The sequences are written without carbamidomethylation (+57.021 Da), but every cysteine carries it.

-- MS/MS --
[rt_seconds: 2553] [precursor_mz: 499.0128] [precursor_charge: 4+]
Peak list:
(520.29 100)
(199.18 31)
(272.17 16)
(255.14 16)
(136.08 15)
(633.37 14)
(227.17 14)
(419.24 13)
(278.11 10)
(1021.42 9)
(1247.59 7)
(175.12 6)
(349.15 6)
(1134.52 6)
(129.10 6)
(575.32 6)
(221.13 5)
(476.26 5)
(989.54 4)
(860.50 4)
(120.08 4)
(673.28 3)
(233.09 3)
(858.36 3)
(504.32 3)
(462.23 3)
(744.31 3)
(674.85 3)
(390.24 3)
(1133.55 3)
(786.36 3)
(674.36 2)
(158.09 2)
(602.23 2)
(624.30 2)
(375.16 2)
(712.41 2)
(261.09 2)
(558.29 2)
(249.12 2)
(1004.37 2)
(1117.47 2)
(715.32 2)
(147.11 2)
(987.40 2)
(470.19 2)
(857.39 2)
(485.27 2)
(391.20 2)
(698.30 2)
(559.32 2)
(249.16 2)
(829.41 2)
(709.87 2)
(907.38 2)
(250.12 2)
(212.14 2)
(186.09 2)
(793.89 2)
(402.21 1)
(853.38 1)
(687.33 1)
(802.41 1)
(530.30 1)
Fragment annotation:
y1 +R	175.12
y2 +P	272.17
y3 +F	419.24
y4 +T	520.29
y5 +I	633.37
y7 +NL	860.50
y8 +E	989.54
y9(2+) +K	559.32
y12(2+) +ADD	709.87
y14(2+) +NA	802.41
b2 +LI	227.17
b3 +Y	390.24
b5 +NA	575.32
b10	1133.55
b11 +N	1247.59
b11(2+)	624.30
y1-17	158.09
y2-17	255.14
y3-17	402.21
y14-17(2+)	793.89
b5-17	558.29
a2	199.18
int NA	186.09
int TF-28	221.13
int TF	249.12
int YN-28	250.12
int YN	278.11
int YNA	349.15
int IYN	391.20
int IYNA	462.23
int KENL	485.27
F immonium	120.08
Y immonium	136.08
Peptide: LIYNAADDKENLITFPR - firm, 99%
Elemental formula: C90H141N23O28 | From protein: Acetyl-coenzyme A thioesterase (ACOT12, Q8WYK0) | Organism: Homo sapiens | Observed mass: 1992.022 Da | Residues the ladder does not order: N4-A5, A6-D8

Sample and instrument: The sample comes from Homo sapiens. For these spectra the fragmentation method was HCD.